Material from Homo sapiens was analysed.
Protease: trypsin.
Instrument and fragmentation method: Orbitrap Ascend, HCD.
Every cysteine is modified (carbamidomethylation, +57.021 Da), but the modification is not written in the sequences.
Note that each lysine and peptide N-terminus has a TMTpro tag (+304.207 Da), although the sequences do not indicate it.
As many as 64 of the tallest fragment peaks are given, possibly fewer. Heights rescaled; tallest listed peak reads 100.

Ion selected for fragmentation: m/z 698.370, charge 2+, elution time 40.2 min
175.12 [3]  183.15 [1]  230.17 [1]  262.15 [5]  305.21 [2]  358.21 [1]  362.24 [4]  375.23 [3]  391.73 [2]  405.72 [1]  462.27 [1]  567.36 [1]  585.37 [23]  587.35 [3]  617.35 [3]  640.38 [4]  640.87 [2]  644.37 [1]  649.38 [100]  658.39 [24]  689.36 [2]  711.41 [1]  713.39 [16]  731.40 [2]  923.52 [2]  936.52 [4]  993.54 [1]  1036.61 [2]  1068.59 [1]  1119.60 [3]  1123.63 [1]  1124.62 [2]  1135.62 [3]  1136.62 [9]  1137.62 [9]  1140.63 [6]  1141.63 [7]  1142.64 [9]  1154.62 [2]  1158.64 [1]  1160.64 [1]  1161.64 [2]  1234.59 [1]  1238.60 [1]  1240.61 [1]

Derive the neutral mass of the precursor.
1394.725 Da; that is (m/z − 1.00728) times 2.

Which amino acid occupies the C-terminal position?
Arginine, R.

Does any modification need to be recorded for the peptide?
Yes, namely phosphorylation on S5.

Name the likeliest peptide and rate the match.
GPQGS[+79.9663]PLLSR
Estimated probability: 99%

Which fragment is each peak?
175.12,y1
262.15,y2
305.21,tag ion
358.21,y3-NH3
362.24,b1
375.23,y3
567.36,y5-H2O
585.37,y5
587.35,b3
644.37,b4
649.38,p-H3PO4^2
689.36,p-H2O^2
711.41,y7-H3PO4
713.39,b5-H3PO4
923.52,b7-H3PO4
936.52,y9-H3PO4
1036.61,b8-H3PO4

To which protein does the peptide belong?
Centrosomal protein of 192 kDa (CEP192, Q8TEP8), residues 2106 to 2115.

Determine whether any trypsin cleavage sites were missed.
None were missed.

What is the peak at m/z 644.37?
Peak at m/z 644.37, assigned b4: the first 4 residues (GPQG), charge 1+.

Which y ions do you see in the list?
y1, y2, y3 and y5.